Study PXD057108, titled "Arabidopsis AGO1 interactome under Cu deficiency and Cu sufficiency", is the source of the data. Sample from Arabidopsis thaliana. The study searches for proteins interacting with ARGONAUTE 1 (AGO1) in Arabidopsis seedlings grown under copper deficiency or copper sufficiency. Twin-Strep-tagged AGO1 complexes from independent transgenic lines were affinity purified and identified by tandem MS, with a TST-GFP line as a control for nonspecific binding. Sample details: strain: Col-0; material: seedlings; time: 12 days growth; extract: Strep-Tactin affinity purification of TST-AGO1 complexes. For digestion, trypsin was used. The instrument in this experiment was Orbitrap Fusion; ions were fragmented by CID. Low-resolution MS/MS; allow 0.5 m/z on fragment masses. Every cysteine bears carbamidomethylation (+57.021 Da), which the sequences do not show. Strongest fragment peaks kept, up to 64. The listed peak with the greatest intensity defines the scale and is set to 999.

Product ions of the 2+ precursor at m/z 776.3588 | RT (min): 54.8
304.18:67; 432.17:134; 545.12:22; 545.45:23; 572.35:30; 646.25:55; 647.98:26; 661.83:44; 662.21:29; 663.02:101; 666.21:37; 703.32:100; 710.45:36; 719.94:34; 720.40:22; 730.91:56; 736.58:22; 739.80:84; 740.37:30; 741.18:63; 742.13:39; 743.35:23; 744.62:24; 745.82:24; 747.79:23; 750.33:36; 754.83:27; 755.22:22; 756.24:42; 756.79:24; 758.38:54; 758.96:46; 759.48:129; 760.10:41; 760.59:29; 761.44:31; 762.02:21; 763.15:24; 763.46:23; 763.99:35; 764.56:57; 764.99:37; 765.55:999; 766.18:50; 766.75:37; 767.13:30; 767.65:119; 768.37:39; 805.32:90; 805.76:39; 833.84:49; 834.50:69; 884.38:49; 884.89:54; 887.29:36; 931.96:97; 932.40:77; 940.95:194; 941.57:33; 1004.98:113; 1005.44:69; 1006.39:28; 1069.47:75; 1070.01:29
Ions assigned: 663.02 [y5] | 1004.98 [y8 +DNL] | 662.21 [b6]
Proposed peptide: NFADVDNLENCIK
Certainty: 0.90
Molecular formula: C65H102N18O24S; Share of listed intensity explained: 6%; Cleavages seen: 3 of 12; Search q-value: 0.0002; Precursor neutral mass: 1550.703 Da; Residues whose order the peaks leave open: N1-V5, N7-L8, E9-K13